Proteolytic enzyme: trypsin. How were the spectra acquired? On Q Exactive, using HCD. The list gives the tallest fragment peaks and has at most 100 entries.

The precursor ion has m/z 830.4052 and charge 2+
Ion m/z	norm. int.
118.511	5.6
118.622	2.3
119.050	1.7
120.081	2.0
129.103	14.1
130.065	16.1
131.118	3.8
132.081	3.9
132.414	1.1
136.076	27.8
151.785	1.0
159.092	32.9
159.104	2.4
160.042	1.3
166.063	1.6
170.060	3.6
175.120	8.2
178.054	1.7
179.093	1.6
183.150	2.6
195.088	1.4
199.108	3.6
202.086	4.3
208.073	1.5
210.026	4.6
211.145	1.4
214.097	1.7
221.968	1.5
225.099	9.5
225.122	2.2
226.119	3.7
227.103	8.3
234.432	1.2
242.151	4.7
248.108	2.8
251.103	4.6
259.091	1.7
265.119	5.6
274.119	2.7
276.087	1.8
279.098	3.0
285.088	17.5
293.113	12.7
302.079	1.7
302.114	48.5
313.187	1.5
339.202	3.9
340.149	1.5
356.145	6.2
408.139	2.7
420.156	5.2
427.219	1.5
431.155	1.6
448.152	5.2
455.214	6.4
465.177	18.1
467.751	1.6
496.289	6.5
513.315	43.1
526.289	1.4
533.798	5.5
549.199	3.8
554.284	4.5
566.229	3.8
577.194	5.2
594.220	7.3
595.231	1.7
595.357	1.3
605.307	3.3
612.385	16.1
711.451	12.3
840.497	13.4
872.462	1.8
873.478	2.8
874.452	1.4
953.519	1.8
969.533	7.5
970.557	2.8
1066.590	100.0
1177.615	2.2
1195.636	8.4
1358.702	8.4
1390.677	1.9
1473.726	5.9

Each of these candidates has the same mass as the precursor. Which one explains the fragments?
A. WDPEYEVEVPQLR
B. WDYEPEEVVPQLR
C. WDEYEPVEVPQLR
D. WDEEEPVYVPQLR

B - WDYEPEEVVPQLR.

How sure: secure
Marked peaks: 1066.590 y9, 302.114 b2, 513.315 y4, 159.092 Imm-W, 136.076 Imm-Y, 465.177 b3, 612.385 y5, 840.497 y7, 293.113 int YE, 711.451 y6, 1358.702 y11, 1195.636 y10, 227.103 int EP, 175.120 y1, 969.533 y8, 594.220 b4, 496.289 y4-NH3, 455.214 int PEEV, 356.145 int EPE, 1473.726 y12, 265.119 int YE-CO, 533.798 y9 2+, 242.151 int QL, 251.103 int DY-CO, 554.284 int PEEVV, 339.202 int PQL, 566.229 a4, 226.119 int PQ, 199.108 int EP-CO, 279.098 int DY, 408.139 int DYE, 274.119 a2, 1177.615 y10-H2O, 259.091 int EE, 595.357 y5-NH3